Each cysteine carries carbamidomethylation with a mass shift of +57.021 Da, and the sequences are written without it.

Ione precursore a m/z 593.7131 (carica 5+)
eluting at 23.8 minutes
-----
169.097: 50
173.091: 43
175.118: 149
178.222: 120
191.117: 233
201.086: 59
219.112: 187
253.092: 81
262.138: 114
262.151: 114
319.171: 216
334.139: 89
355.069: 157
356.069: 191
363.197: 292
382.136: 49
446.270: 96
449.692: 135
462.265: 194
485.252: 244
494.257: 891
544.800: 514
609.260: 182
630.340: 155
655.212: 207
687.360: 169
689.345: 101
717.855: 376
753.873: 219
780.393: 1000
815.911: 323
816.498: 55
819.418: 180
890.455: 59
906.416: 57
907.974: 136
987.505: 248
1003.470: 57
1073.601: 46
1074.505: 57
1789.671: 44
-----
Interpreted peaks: 175.118 -> y_1+, 544.800 -> y_9++, 689.345 -> y_12++, 717.855 -> y_13++, 907.974 -> y_17++, 253.092 -> b_2+, 382.136 -> b_3+, 609.260 -> b_6+, 987.505 -> b_21++
Suggested sequence: DHEVAGVGVTGKPVIAGSSDPAFRGKEQR
Confidence: high, 90%
Competing matches: none found
Monoisotopic mass: 2963.5213 Da
Mass error: +2.6 ppm
Share of listed intensity explained: 23%
Taxon: Mycolicibacterium smegmatis
Measured neutral mass: 2963.529 Da
Residues the ladder does not order: D1-H2, V4-G6, V7-K12, P13-A16, S18-D20, A22-Q28

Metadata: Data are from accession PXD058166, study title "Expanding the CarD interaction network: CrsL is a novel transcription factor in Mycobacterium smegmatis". Sample organism: Mycolicibacterium smegmatis. Digestion of the proteins employed trypsin. MS instrument: Orbitrap Fusion Lumos | fragmentation: HCD.